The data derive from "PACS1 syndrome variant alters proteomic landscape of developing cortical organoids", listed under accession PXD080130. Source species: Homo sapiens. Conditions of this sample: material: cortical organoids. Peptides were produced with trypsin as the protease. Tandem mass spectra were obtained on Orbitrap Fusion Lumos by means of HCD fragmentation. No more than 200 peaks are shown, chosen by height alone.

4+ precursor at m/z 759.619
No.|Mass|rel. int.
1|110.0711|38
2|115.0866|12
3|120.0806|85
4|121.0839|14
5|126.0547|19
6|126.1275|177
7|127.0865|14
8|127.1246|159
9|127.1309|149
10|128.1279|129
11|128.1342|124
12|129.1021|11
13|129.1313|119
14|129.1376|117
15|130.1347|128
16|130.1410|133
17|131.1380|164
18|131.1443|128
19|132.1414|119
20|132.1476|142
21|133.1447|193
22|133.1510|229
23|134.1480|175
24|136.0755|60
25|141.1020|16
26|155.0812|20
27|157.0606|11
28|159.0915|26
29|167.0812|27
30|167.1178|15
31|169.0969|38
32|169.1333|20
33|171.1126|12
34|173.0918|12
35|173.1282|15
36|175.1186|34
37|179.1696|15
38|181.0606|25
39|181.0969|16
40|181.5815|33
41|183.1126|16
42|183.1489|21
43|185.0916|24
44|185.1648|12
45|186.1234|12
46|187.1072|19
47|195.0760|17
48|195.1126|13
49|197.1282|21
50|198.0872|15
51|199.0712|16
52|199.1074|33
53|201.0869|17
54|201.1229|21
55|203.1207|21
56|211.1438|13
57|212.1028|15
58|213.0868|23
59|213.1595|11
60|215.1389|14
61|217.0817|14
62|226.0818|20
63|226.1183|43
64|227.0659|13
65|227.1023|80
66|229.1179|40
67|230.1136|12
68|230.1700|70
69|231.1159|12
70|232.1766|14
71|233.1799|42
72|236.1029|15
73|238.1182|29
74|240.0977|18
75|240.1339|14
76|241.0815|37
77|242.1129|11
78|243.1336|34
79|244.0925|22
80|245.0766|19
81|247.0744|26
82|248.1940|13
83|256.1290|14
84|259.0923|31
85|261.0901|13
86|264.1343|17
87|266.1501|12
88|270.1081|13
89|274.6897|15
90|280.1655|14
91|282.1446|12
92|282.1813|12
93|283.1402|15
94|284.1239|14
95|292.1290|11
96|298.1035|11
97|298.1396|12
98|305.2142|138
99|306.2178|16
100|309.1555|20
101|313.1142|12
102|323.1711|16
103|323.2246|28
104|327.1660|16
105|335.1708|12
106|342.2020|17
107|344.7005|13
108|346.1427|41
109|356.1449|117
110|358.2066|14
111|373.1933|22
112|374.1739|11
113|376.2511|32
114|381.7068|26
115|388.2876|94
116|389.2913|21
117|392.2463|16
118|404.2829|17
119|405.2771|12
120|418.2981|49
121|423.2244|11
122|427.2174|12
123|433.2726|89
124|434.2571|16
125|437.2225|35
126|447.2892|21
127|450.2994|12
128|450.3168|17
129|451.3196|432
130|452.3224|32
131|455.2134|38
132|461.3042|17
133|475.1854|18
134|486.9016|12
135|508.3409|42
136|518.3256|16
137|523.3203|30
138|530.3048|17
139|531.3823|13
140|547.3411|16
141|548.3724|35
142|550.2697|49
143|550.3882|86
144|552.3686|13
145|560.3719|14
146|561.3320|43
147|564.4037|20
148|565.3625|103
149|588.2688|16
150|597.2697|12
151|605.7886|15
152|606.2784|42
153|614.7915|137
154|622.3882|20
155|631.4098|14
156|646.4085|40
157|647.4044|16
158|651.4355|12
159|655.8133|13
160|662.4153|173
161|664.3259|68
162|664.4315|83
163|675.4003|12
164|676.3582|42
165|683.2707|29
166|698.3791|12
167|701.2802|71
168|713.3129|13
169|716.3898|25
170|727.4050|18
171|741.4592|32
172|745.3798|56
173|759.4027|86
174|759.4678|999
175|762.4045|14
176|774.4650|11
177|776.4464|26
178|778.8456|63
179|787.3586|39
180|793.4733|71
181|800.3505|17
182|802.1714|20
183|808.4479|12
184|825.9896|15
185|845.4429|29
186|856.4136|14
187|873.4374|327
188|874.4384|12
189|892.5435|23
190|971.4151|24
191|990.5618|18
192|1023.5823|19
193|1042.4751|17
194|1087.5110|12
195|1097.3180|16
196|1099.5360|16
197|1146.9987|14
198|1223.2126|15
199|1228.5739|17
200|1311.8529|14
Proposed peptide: (tmtpro)-QQDS(ph)QPEEVMDVLEMVENVK(tmtpro) (prob. 0.99)
Mods: a TMTpro tag on the N-terminus, phosphorylation on S4 and a TMTpro tag on K20; Formula: C113[13C]14H210N27[15N]4O47PS2; Theoretical neutral mass: 3034.4526 Da; Explained intensity: 47%; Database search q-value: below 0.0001; Source protein: Pinin (PNN, Q9H307); Order taken from the database: S4-Q5, P6-E14
Labelled peaks:
- y1, 451.3196
- b5-H3PO4, 873.4374
- reporter, 133.1510
- reporter, 133.1447
- reporter, 126.1275
- reporter, 134.1480
- reporter, 131.1380
- reporter, 127.1246
- reporter, 127.1309
- reporter, 132.1476
- intact tag, 305.2142
- reporter, 130.1410
- reporter, 128.1279
- reporter, 130.1347
- reporter, 131.1443
- reporter, 128.1342
- reporter, 132.1414
- reporter, 129.1313
- reporter, 129.1376
- PEE internal, 356.1449
- b1, 433.2726
- y2, 550.3882
- y3, 664.4315
- y4, 793.4733
- PEEVMD internal, 701.2802
- b4-H3PO4, 745.3798
- b2, 561.3320
- b3, 676.3582
- VMD internal, 346.1427
- PEEV internal, 455.2134
- y1 M+1, 452.3224
- y4-NH3, 776.4464
- b5, 971.4151
- y5, 892.5435
- y6, 1023.5823
- EVMD internal, 475.1854
- b8-H3PO4, 1228.5739
- VLE internal, 342.2020
- intact tag M+1, 306.2178
- b7-H3PO4, 1099.5360
- a1, 405.2771
- b5-H3PO4 M+1, 874.4384
- LEM internal, 374.1739